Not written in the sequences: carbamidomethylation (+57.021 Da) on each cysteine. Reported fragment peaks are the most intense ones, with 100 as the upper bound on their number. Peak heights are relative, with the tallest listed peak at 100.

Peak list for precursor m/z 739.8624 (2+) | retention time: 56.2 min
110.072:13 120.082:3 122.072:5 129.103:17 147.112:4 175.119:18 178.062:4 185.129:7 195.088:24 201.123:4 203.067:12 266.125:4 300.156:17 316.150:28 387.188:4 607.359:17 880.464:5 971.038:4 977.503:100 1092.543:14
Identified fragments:
y1 +R	175.119
y5	607.359
y8 +GTD	880.464
y9 +P	977.503
y10 +D	1092.543
b2 +SD	203.067
b3 +L	316.150
b4 +A	387.188
internal-LA	185.129
internal-DLA	300.156
Potential peptides:
* SDLADPGTDGYVLR: 99%
Modified residues: none; Explained intensity: 73%; Bonds covered: 7 of 13; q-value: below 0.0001; Neutral mass: 1477.710 Da

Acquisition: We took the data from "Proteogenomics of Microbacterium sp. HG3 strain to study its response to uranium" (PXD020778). The specimen is from Microbacterium sp. Digest: trypsin. MS used: Q Exactive HF.